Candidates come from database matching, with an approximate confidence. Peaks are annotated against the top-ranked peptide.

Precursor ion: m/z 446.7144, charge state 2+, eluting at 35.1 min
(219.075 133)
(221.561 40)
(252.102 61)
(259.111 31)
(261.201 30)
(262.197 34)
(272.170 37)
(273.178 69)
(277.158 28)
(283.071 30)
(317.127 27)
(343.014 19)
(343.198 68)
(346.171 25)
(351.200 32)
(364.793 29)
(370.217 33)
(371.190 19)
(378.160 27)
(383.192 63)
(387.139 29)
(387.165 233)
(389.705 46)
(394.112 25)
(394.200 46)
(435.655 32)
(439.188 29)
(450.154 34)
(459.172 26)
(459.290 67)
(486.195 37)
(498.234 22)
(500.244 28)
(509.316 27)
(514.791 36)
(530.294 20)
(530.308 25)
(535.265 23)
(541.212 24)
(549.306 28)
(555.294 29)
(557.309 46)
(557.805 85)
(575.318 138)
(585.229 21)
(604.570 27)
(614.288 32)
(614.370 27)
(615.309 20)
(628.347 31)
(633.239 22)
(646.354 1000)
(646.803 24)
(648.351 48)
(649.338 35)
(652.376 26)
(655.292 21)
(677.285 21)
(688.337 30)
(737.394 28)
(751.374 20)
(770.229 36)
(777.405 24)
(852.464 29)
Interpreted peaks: 575.318 [y4] | 646.354 [y5] | 777.405 [y6] | 633.239 [b5] | 557.309 [y4-H2O] | 628.347 [y5-H2O] | 387.165 [int. AEW]
Sequence: DMAEWIK (confidence 98%)
Chemical formula: C40H61N9O12S
Calculated monoisotopic mass: 891.4160 Da
Mass error: -2.0 ppm
Bonds covered: 4 of 6
Protein match: NAD/NADH-dependent eicosanoid dehydrogenase (CCNA_02095, A0A0H3C864)
Location: 297-303
Species: Caulobacter vibrioides
Order not shown by the fragments: E4-W5, I6-K7

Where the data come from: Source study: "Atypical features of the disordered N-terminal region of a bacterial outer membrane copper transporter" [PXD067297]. Species sampled: Caulobacter vibrioides NA1000. Cleavage enzyme: trypsin. The mass spectrometer was timsTOF Pro.